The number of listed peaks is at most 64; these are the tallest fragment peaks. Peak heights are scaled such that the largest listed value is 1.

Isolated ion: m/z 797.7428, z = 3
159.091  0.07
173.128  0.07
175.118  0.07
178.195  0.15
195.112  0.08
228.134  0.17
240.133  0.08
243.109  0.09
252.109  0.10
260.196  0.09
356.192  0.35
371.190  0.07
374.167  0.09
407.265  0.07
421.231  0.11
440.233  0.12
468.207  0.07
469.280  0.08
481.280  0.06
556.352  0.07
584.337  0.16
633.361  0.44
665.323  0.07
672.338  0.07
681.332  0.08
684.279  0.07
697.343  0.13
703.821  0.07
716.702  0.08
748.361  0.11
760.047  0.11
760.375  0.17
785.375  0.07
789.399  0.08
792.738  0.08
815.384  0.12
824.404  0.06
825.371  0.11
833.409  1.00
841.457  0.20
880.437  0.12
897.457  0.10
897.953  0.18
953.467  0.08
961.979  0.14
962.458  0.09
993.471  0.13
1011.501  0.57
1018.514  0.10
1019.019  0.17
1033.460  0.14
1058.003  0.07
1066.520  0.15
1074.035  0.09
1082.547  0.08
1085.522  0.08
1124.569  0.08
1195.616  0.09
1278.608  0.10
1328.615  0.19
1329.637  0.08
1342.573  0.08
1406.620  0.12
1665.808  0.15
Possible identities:
1. LNQLEKPPEKEEDHAPEFIK: 99%
Modifications: none; Elemental formula: C107H167N27O35; Theoretical neutral mass: 2390.2118 Da; Precursor error: -2.2 ppm; Bonds covered: 11 of 19; From protein: Actin-associated protein FAM107A (FAM107A, O95990); Neutral mass: 2390.207 Da; Order taken from the database: P7-E11, E12-D13, H14-A15, P16-E17, I19-K20
Fragment assignments:
159.091  0.07 [?]
173.128  0.07 [?]
175.118  0.07 [?]
178.195  0.15 [?]
195.112  0.08 [internal-PP]
228.134  0.17 [b2]
240.133  0.08 [?]
243.109  0.09 [internal-NQ]
252.109  0.10 [?]
260.196  0.09 [y2]
356.192  0.35 [b3]
371.190  0.07 [internal-QLE]
374.167  0.09 [?]
407.265  0.07 [y3]
421.231  0.11 [y7^2]
440.233  0.12 [?]
468.207  0.07 [?]
469.280  0.08 [b4]
481.280  0.06 [?]
556.352  0.07 [?]
584.337  0.16 [?]
633.361  0.44 [y5]
665.323  0.07 [?]
672.338  0.07 [?]
681.332  0.08 [?]
684.279  0.07 [?]
697.343  0.13 [?]
703.821  0.07 [?]
716.702  0.08 [?]
748.361  0.11 [?]
760.047  0.11 [y19^3]
760.375  0.17 [y19^3 iso1]
785.375  0.07 [?]
789.399  0.08 [?]
792.738  0.08 [?]
815.384  0.12 [?]
824.404  0.06 [y14-18^2]
825.371  0.11 [?]
833.409  1.00 [y14^2]
841.457  0.20 [y7]
880.437  0.12 [?]
897.457  0.10 [y15^2]
897.953  0.18 [y15^2 iso1]
953.467  0.08 [y16-17^2]
961.979  0.14 [y16^2]
962.458  0.09 [?]
993.471  0.13 [?]
1011.501  0.57 [?]
1018.514  0.10 [y17^2]
1019.019  0.17 [y17^2 iso1]
1033.460  0.14 [?]
1058.003  0.07 [b18-17^2]
1066.520  0.15 [b18^2]
1074.035  0.09 [y18-17^2]
1082.547  0.08 [y18^2]
1085.522  0.08 [y9]
1124.569  0.08 [?]
1195.616  0.09 [?]
1278.608  0.10 [?]
1328.615  0.19 [?]
1329.637  0.08 [?]
1342.573  0.08 [?]
1406.620  0.12 [?]
1665.808  0.15 [y14]

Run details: Taxon: Homo sapiens. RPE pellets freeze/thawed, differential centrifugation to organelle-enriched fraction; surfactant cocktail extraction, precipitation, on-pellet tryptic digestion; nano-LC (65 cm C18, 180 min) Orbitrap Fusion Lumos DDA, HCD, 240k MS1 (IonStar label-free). Sample details: material: retinal pigment epithelium, organelle-enriched fraction; clinical group: no AMD (Minnesota Grading System stage 1). Cleaved with trypsin. Analysis was carried out on Orbitrap Fusion Lumos.